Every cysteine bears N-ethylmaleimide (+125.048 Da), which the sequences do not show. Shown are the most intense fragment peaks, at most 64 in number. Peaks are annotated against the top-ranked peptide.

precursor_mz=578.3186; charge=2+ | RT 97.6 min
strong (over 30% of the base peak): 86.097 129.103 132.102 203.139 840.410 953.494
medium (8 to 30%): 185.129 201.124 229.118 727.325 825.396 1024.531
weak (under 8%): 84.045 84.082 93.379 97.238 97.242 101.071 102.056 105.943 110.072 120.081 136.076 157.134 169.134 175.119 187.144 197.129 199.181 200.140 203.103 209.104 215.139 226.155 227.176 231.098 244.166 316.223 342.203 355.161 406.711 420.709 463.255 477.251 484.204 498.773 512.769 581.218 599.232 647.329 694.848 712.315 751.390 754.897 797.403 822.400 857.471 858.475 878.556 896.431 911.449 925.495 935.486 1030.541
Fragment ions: imm L/I = 86.10; y2 = 203.14; b9 = 953.49; b8 = 840.41; y1 = 132.10; DL-CO internal = 201.12; b10 = 1024.53; y2-H2O = 185.13; DL internal = 229.12; b7 = 727.33; imm K-NH3 = 84.08; b8(2+) = 420.71; imm E = 102.06; PGAEE internal = 484.20; b8-H2O = 822.40; b9(2+) = 477.25; b7-H2O(2+) = 355.16; PGAEED internal = 599.23; a9 = 925.50; imm E-H2O = 84.05; b9-H2O = 935.49; LL-CO internal = 199.18; y3 = 316.22; LL internal = 227.18; b10(2+) = 512.77; DLL internal = 342.20; b2 = 226.16
Shortlist:
1. KPGAEEDLLAL - 99%
Formula: C51H86N12O18
Share of listed intensity explained: 74%
Bond coverage: 5 of 10
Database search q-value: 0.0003
Protein match: GH05942p (DmTOM1, Q9VSZ1)
Residues: 533-543
Residues whose order the peaks leave open: K1-P2, G3-D7

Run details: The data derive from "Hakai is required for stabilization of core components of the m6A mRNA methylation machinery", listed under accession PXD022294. Organism of origin: Drosophila melanogaster. Enzyme: trypsin. MS instrument: Q Exactive Plus | fragmentation: HCD.